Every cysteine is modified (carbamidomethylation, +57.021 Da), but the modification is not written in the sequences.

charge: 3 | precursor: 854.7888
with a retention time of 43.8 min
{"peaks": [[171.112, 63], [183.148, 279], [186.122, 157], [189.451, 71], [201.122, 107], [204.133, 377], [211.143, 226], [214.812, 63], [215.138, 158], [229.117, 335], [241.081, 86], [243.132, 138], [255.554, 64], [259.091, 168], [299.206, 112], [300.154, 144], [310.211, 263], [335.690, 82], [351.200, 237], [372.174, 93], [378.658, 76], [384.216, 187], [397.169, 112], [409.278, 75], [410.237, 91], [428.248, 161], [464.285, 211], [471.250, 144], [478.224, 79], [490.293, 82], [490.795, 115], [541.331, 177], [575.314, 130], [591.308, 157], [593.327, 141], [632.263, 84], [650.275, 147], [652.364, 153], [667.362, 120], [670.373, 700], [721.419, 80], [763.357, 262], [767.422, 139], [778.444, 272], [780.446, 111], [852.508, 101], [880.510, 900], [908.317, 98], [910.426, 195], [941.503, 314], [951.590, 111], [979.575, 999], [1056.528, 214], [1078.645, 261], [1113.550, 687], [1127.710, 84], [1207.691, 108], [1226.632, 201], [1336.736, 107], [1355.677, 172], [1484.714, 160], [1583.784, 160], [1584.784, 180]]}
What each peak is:
979.575 b9
880.510 b8
670.373 b6
1113.550 y10
204.133 y2
229.117 internal-VE
941.503 y8
183.148 internal-PL-CO
778.444 y7
310.211 internal-PLV
1078.645 b10
351.200 y3
211.143 internal-PL
1056.528 y9
464.285 y4
1226.632 y11
384.216 b7++
1584.784 y14 isotope
541.331 b5
1355.677 y12
259.091 internal-EE
428.248 b4
1484.714 y13
1583.784 y14
215.138 internal-EL-CO
186.122 y2-H2O
652.364 b6-H2O
471.250 y8++
300.154 internal-AVE
593.327 y5
767.422 b7
243.132 internal-EL
575.314 y5-H2O
667.362 internal-PLVVEE
299.206 b3
1207.691 b11
201.122 internal-VE-CO
1336.736 b12
852.508 a8
372.174 internal-ELE
410.237 b4-H2O
241.081 internal-EE-H2O
490.293 b9++
335.690 b6++
721.419 y6
478.224 internal-YGKE
409.278 internal-PLVV
171.112 internal-AV
Possible sequences: {"KAVELEPLVVEELGDYGKELFGK": "very high, 99%"}
Elemental formula: C118H188N26O37
Monoisotopic mass: 2561.3629 Da
Matched intensity: 86%
Cleavages seen: 19 of 22
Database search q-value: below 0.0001
Species: Flavobacterium johnsoniae
Residues whose order the peaks leave open: K1-V3, G22-K23

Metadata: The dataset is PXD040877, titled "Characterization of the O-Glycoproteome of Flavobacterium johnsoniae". Taxonomy: Flavobacterium johnsoniae UW101. Peptides were produced with trypsin as the protease. Instrument = Orbitrap Fusion Lumos.